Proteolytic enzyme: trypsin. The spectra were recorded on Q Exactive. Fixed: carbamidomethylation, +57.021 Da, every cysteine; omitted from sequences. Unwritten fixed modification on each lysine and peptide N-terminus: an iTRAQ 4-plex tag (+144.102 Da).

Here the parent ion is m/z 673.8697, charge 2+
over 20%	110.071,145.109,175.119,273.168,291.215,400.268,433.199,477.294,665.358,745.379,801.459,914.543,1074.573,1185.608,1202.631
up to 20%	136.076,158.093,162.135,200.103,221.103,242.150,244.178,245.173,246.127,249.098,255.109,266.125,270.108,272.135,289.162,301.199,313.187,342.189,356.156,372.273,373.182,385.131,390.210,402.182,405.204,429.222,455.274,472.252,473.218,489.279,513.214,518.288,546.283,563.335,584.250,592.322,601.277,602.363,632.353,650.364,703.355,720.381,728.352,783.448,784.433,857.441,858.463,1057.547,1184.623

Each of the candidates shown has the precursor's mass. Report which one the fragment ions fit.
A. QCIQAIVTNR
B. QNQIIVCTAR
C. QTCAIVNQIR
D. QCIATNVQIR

It is A, QCIQAIVTNR. Matched b and y ions by option: 13 for A, 3 for B, 3 for C and 7 for D.

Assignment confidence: 0.99
Ions assigned: {"1074.573": "y9", "145.109": "intact tag", "801.459": "y7", "433.199": "b2", "745.379": "b5", "273.168": "b1", "175.119": "y1", "914.543": "y8", "665.358": "prec-NH3²⁺", "546.283": "b3", "245.173": "a1", "489.279": "y4", "272.135": "y2-NH3", "602.363": "y5", "473.218": "internal CIQA", "313.187": "internal IQA", "405.204": "a2", "858.463": "b6", "390.210": "y3", "373.182": "y3-NH3", "402.182": "internal CIQ", "784.433": "y7-NH3", "518.288": "a3", "289.162": "y2", "728.352": "b5-NH3", "158.093": "y1-NH3", "472.252": "y4-NH3", "1057.547": "y9-NH3", "783.448": "y7-H2O", "200.103": "internal QA", "242.150": "internal IQ"}